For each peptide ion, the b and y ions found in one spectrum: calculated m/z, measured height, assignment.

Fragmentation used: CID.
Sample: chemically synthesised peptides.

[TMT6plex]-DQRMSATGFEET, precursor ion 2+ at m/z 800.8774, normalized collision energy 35
345.197 Th, 39 (b1)
459.737 Th, 1 (b6++)
473.256 Th, 2 (b2)
510.261 Th, 4 (b7++)
525.219 Th, 1 (y4)
538.771 Th, 9 (b8++)
564.753 Th, 2 (y10++)
612.306 Th, 16 (b9++)
629.357 Th, 4 (b3)
676.827 Th, 76 (b10++)
683.288 Th, 1 (y6)
741.348 Th, 100 (b11++)
754.325 Th, 1 (y7)
760.397 Th, 5 (b4)
847.429 Th, 3 (b5)
918.466 Th, 5 (b6)
1019.514 Th, 3 (b7)
1076.536 Th, 4 (b8)
1128.499 Th, 2 (y10)
1223.604 Th, 5 (b9)
1256.558 Th, 29 (y11)
1352.647 Th, 3 (b10)

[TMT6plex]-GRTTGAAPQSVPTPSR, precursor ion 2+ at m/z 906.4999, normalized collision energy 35
359.204 Th, 9 (y3)
443.293 Th, 17 (b2)
535.301 Th, 13 (b9++)
557.304 Th, 57 (y5)
578.817 Th, 26 (b10++)
628.351 Th, 22 (b11++)
656.373 Th, 22 (y6)
685.357 Th, 4 (y14++)
702.410 Th, 9 (b5)
727.402 Th, 30 (b13++)
743.405 Th, 13 (y7)
763.408 Th, 13 (y15++)
773.447 Th, 13 (b6)
819.444 Th, 43 (b15++)
844.484 Th, 57 (b7)
871.463 Th, 4 (y8)
968.516 Th, 43 (y9)
1039.553 Th, 22 (y10)
1069.595 Th, 13 (b9)
1110.590 Th, 13 (y11)
1156.627 Th, 17 (b10)
1167.612 Th, 22 (y12)
1255.696 Th, 100 (b11)
1268.659 Th, 35 (y13)
1352.748 Th, 9 (b12)
1369.707 Th, 57 (y14)
1453.796 Th, 30 (b13)
1637.881 Th, 30 (b15)

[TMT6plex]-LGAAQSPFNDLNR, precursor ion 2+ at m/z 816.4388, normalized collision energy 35
289.162 Th, 2 (y2)
343.254 Th, 26 (b1)
400.276 Th, 26 (b2)
402.246 Th, 72 (y3)
471.313 Th, 41 (b3)
517.273 Th, 9 (y4)
542.350 Th, 37 (b4)
631.316 Th, 6 (y5)
670.409 Th, 66 (b5)
757.441 Th, 73 (b6)
778.384 Th, 5 (y6)
854.493 Th, 1 (b7)
875.437 Th, 59 (y7)
962.469 Th, 51 (y8)
1001.562 Th, 13 (b8)
1090.528 Th, 19 (y9)
1115.605 Th, 13 (b9)
1161.565 Th, 36 (y10)
1230.632 Th, 100 (b10)
1232.602 Th, 16 (y11)
1289.623 Th, 74 (y12)
1343.716 Th, 9 (b11)
1457.759 Th, 21 (b12)

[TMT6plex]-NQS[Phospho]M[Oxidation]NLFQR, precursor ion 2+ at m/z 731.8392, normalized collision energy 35
303.178 Th, 17 (y2)
344.213 Th, 26 (b1)
412.708 Th, 5 (y6++)
450.246 Th, 62 (y3)
472.272 Th, 39 (b2)
496.207 Th, 6 (y7++)
560.236 Th, 9 (y8++)
563.330 Th, 40 (y4)
639.270 Th, 3 (b3)
677.373 Th, 44 (y5)
786.305 Th, 1 (b4)
824.408 Th, 100 (y6)
900.348 Th, 15 (b5)
991.407 Th, 14 (y7)
1013.432 Th, 52 (b6)
1119.465 Th, 4 (y8)
1160.501 Th, 26 (b7)
1288.559 Th, 30 (b8)

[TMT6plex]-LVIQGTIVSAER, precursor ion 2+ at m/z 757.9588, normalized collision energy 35
304.162 Th, 1 (y2)
343.254 Th, 66 (b1)
375.199 Th, 5 (y3)
442.323 Th, 81 (b2)
462.231 Th, 10 (y4)
537.301 Th, 2 (y10++)
555.407 Th, 59 (b3)
561.299 Th, 14 (y5)
586.835 Th, 5 (y11++)
674.383 Th, 13 (y6)
683.465 Th, 53 (b4)
740.487 Th, 38 (b5)
775.431 Th, 10 (y7)
832.452 Th, 61 (y8)
841.534 Th, 27 (b6)
954.619 Th, 28 (b7)
960.511 Th, 60 (y9)
1053.687 Th, 33 (b8)
1073.595 Th, 100 (y10)
1140.719 Th, 10 (b9)
1172.663 Th, 87 (y11)
1211.756 Th, 3 (b10)
1340.799 Th, 23 (b11)